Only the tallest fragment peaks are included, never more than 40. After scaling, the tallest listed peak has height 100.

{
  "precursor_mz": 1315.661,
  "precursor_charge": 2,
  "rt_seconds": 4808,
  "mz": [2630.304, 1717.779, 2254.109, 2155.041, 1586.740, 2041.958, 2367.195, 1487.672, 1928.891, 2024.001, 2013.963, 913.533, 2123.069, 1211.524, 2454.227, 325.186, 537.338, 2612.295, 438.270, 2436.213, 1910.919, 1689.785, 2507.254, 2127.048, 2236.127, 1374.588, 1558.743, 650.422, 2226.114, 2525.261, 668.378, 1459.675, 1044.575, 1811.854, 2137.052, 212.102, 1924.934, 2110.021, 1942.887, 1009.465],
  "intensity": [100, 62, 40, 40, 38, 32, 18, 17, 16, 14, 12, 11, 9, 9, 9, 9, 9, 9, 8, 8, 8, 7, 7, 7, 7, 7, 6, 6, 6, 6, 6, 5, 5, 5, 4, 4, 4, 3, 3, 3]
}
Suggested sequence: [Gln->pyro-Glu]-QPDKSRGQESDYIVMPNILVLSAS
How sure: almost certain, 99%
Next best: nothing close
Molecular formula: C114H184N30O39S | Backbone bonds with an ion: 13 of 23 | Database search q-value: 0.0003 | Taxon: Bos taurus
Marked peaks: 212.102 internal-PN; 325.186 internal-PNI; 438.270 internal-PNIL; 537.338 internal-PNILV; 650.422 internal-PNILVL; 913.533 y9; 1009.465 b9; 1044.575 y10; 1211.524 b11; 1374.588 b12; 1459.675 a13; 1487.672 b13; 1558.743 a14; 1586.740 b14; 1689.785 a15; 1717.779 b15; 1928.891 b17; 2013.963 a18; 2041.958 b18; 2127.048 a19; 2155.041 b19; 2226.114 a20; 2254.109 b20; 2367.195 b21; 2436.213 b22-H2O; 2454.227 b22; 2507.254 b23-H2O; 2525.261 b23; 2630.304 prec

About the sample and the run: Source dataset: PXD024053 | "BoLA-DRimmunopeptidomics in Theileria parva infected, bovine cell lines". This sample is of Bos taurus origin. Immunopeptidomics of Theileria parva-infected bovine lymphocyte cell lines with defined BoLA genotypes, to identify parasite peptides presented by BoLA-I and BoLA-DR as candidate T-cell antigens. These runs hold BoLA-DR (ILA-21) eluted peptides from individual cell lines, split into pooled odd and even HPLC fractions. The experiment did not involve protease digestion of the sample.